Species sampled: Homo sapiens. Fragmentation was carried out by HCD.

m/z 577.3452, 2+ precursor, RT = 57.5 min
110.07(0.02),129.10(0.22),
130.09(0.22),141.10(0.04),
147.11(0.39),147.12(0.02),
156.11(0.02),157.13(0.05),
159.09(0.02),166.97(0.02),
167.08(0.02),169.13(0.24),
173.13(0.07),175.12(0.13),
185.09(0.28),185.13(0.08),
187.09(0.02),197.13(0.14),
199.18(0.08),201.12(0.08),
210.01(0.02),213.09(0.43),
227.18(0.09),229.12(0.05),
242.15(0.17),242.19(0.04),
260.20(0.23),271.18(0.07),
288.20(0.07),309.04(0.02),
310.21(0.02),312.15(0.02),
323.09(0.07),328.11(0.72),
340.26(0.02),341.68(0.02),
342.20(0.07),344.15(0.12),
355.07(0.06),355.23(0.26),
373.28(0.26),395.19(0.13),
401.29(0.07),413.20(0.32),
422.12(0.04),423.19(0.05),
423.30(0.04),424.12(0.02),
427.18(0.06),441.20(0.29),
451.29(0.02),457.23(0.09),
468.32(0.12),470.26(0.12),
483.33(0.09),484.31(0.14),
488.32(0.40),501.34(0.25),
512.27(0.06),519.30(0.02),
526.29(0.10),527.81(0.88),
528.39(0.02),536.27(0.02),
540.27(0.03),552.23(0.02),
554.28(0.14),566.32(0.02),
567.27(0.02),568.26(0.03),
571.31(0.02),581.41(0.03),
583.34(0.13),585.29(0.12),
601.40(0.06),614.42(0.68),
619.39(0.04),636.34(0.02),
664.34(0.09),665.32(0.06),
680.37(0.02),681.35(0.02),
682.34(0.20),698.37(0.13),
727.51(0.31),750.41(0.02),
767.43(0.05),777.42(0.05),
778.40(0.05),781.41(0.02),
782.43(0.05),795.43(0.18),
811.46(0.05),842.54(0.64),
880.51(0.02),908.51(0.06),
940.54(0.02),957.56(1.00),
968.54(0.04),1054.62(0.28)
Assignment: VPDDILQLLK
ID confidence: 0.99
Chemical formula: C53H92N12O16
Theoretical neutral mass: 1152.6754 Da
Precursor mass error: +0.4 ppm
Matched intensity: 73%
Bonds covered: 9 of 9
Observed mass: 1152.676 Da
Order not fixed by the main ion series: none
Labelled peaks: 129.10: y1-H2O | 130.09: y1-NH3 | 147.11: y1 | 169.13: a2 | 185.09: internal PD-CO | 197.13: b2 | 199.18: internal IL-CO | 201.12: internal DI-CO | 213.09: internal PD | 227.18: internal IL | 229.12: internal DI | 242.15: internal LQ | 242.19: y2-H2O | 260.20: y2 | 312.15: b3 | 328.11: internal PDD | 342.20: internal DIL | 344.15: internal DDI | 355.23: internal ILQ | 373.28: y3 | 427.18: b4 | 441.20: internal PDDI | 457.23: internal DDIL | 468.32: internal ILQL | 470.26: internal DILQ | 483.33: y4-H2O | 484.31: y4-NH3 | 501.34: y4 | 512.27: a5 | 519.30: y9-NH3²⁺ | 527.81: y9²⁺ | 540.27: b5 | 554.28: internal PDDIL | 614.42: y5 | 682.34: internal PDDILQ | 727.51: y6 | 781.41: b7 | 842.54: y7 | 940.54: y8-NH3 | 957.56: y8 | 1054.62: y9